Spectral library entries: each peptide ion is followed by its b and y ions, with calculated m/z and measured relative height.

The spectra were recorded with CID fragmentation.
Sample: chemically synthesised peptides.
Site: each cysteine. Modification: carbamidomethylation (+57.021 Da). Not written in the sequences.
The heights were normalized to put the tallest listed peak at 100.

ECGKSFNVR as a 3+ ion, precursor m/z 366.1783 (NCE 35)
#1 Mz 175.12 Int 3 "y(1)"
#2 Mz 194.62 Int 2 "y(3)++"
#3 Mz 268.15 Int 2 "y(4)++"
#4 Mz 274.19 Int 6 "y(2)"
#5 Mz 311.67 Int 12 "y(5)++"
#6 Mz 347.10 Int 3 "b(3)"
#7 Mz 375.72 Int 12 "y(6)++"
#8 Mz 388.23 Int 30 "y(3)"
#9 Mz 404.23 Int 100 "y(7)++"
#10 Mz 475.20 Int 2 "b(4)"
#11 Mz 484.24 Int 1 "y(8)++"
#12 Mz 535.30 Int 2 "y(4)"
#13 Mz 622.33 Int 2 "y(5)"

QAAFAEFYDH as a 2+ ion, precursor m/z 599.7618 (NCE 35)
#1 Mz 200.10 Int 4 "b(2)"
#2 Mz 271.14 Int 9 "b(3)"
#3 Mz 355.64 Int 2 "y(5)++"
#4 Mz 418.21 Int 6 "b(4)"
#5 Mz 434.17 Int 24 "y(3)"
#6 Mz 489.25 Int 8 "b(5)"
#7 Mz 500.21 Int 17 "y(8)++"
#8 Mz 535.73 Int 2 "y(9)++"
#9 Mz 581.24 Int 58 "y(4)"
#10 Mz 618.29 Int 2 "b(6)"
#11 Mz 710.28 Int 58 "y(5)"
#12 Mz 765.36 Int 2 "b(7)"
#13 Mz 781.32 Int 100 "y(6)"
#14 Mz 928.38 Int 29 "y(7)"
#15 Mz 999.42 Int 27 "y(8)"
#16 Mz 1043.45 Int 3 "b(9)"
#17 Mz 1070.46 Int 2 "y(9)"

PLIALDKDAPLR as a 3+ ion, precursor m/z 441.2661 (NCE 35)
#1 Mz 175.12 Int 3 "y(1)"
#2 Mz 193.13 Int 6 "y(3)++"
#3 Mz 211.14 Int 19 "b(2)"
#4 Mz 324.23 Int 9 "b(3)"
#5 Mz 350.21 Int 12 "y(6)++"
#6 Mz 385.26 Int 25 "y(3)"
#7 Mz 395.27 Int 6 "b(4)"
#8 Mz 407.72 Int 6 "y(7)++"
#9 Mz 433.75 Int 6 "b(8)++"
#10 Mz 456.29 Int 16 "y(4)"
#11 Mz 464.27 Int 16 "y(8)++"
#12 Mz 469.27 Int 16 "b(9)++"
#13 Mz 499.79 Int 47 "y(9)++"
#14 Mz 508.35 Int 6 "b(5)"
#15 Mz 556.33 Int 100 "y(10)++"
#16 Mz 571.32 Int 19 "y(5)"
#17 Mz 574.34 Int 12 "b(11)++"
#18 Mz 612.87 Int 6 "y(11)++"
#19 Mz 623.38 Int 9 "b(6)"
#20 Mz 751.47 Int 3 "b(7)"

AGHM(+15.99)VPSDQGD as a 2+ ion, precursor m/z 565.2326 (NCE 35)
#1 Mz 191.07 Int 3 "y(2)"
#2 Mz 266.12 Int 1 "b(3)"
#3 Mz 319.12 Int 9 "y(3)"
#4 Mz 406.17 Int 7 "b(8)++"
#5 Mz 413.16 Int 6 "b(4)"
#6 Mz 434.15 Int 5 "y(4)"
#7 Mz 470.20 Int 50 "b(9)++"
#8 Mz 498.71 Int 43 "b(10)++"
#9 Mz 501.20 Int 2 "y(9)++"
#10 Mz 512.23 Int 100 "b(5)"
#11 Mz 521.18 Int 8 "y(5)"
#12 Mz 529.71 Int 2 "y(10)++"
#13 Mz 609.28 Int 4 "b(6)"
#14 Mz 618.24 Int 97 "y(6)"
#15 Mz 696.31 Int 7 "b(7)"
#16 Mz 717.30 Int 4 "y(7)"
#17 Mz 811.34 Int 22 "b(8)"
#18 Mz 864.34 Int 1 "y(8)"
#19 Mz 939.40 Int 6 "b(9)"